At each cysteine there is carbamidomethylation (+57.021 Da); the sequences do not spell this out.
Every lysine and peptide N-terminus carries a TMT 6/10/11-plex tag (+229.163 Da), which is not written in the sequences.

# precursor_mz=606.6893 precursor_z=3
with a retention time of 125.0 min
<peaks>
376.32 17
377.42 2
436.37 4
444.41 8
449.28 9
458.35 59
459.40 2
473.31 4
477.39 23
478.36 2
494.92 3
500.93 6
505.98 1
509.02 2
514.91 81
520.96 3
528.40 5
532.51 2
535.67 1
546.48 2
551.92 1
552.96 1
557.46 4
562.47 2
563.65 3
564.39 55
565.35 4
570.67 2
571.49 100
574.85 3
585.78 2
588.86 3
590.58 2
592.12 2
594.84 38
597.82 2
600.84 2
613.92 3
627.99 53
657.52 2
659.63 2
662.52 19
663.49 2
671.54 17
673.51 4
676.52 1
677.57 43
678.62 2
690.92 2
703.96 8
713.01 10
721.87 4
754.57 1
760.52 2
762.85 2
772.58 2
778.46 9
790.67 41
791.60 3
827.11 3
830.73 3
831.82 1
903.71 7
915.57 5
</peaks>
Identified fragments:
376.32	y(1) +K
477.39	y(2) +T
564.39	y(3) +S
677.57	y(4) +L
790.67	y(5) +L
903.71	y(6) +I
520.96	y(7)²⁺ +H
673.51	y(10)²⁺ +GFT
473.31	b(2) +QD
778.46	b(5) +GFT
915.57	b(6) +H
458.35	b(6)²⁺
514.91	b(7)²⁺ +I
627.99	b(9)²⁺ +LL
671.54	b(10)²⁺ +S
662.52	b(10)-H2O²⁺
713.01	b(11)-H2O²⁺
449.28	b(6)-H2O²⁺ or y(10)³⁺
571.49	y(8)²⁺ or b(8)²⁺
377.42	y(1) 13C
478.36	y(2) 13C
565.35	y(3) 13C
678.62	y(4) 13C
791.60	y(5) 13C
Possible sequences: {"QDGFTHILLSTK": "99%"}
Calculated monoisotopic mass: 1817.0453 Da; Mass error: +0.4 ppm; Explained intensity: 80%; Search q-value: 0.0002; From protein: Chromodomain Y-like protein (CDYL, Q9Y232); Protein's organism: Homo sapiens; Stretches of unproven order: Q1-D2, G3-T5

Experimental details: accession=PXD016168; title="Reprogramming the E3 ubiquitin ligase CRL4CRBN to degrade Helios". Organism(s): Homo sapiens. Sample details: run type: fraction series; strain: Jurkat; material: cells; health: T-cell acute lymphoblastic leukemia cell line; time: 4 hours; tmt channels: vehicle (DMSO) x3, ALV1 1 µM, ALV2 1 µM; fraction: 20. The sample was digested using trypsin. The peptide ions were fragmented by CID; the mass spectrometer was Orbitrap Fusion Lumos. Expect fragment mass errors of up to 0.5 m/z.